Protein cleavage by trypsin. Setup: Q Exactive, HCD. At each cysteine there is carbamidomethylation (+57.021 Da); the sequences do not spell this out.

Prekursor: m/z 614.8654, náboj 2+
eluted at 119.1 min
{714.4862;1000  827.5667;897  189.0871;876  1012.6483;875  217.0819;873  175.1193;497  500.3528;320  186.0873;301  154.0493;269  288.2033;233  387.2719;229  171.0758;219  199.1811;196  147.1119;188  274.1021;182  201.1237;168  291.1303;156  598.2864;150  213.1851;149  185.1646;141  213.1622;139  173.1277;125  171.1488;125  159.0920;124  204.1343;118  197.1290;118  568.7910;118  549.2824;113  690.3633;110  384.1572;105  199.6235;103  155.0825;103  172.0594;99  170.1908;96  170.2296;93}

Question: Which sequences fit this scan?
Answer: SEGQLTLLVLR
Confidence in the match: firm

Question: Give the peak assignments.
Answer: 175.1193 -> y(1); 288.2033 -> y(2); 387.2719 -> y(3); 500.3528 -> y(4); 714.4862 -> y(6); 827.5667 -> y(7); 1012.6483 -> y(9); 217.0819 -> b(2); 274.1021 -> b(3); 384.1572 -> b(4)-H2O; 598.2864 -> b(6)-H2O; 189.0871 -> a(2); 186.0873 -> internal GQ

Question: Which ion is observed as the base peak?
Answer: m/z 714.4862 is identified as y(6), representing the last 6 residues (TLLVLR), charge 1+.

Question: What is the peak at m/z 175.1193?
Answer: For m/z 175.1193, the assignment is y(1): the last residue (R), charge 1+.

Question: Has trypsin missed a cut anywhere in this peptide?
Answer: No site was missed.